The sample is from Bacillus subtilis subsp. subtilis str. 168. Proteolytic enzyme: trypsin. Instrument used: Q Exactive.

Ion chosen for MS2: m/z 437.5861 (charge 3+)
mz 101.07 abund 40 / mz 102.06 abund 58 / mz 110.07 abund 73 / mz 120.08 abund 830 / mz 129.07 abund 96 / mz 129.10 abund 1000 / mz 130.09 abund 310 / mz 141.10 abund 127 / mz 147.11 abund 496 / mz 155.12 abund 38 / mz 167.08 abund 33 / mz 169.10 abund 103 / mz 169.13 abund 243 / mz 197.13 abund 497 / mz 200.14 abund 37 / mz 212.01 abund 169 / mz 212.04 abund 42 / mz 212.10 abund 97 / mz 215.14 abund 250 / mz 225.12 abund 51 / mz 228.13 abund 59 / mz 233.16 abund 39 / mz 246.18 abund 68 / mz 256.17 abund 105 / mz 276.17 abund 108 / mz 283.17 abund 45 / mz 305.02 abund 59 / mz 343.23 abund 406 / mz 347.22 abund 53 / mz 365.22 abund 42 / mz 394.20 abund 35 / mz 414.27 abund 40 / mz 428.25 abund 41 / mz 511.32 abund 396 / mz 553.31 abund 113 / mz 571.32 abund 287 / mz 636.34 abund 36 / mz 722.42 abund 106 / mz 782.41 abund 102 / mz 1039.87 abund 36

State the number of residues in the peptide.
Number of residues: 12.

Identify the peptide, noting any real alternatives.
ELFKAPNPAPVK 0.99

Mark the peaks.
a1+ = 102.06, immonium F = 120.08, y1-H2O+ = 129.10, y1-NH3+ = 130.09, AP-CO internal = 141.10, y1+ = 147.11, AP internal = 169.10, PV-CO internal = 169.13, PV internal = 197.13, KA internal = 200.14, PN internal = 212.10, a2+ = 215.14, b2-H2O+ = 225.12, y2+ = 246.18, y5++ = 256.17, FK internal = 276.17, y3+ = 343.23, y4+ = 414.27, y5+ = 511.32, b5-H2O+ = 571.32, y7+ = 722.42, b7-H2O+ = 782.41

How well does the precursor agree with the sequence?
Expected m/z 437.5871; deviation -2.2 ppm.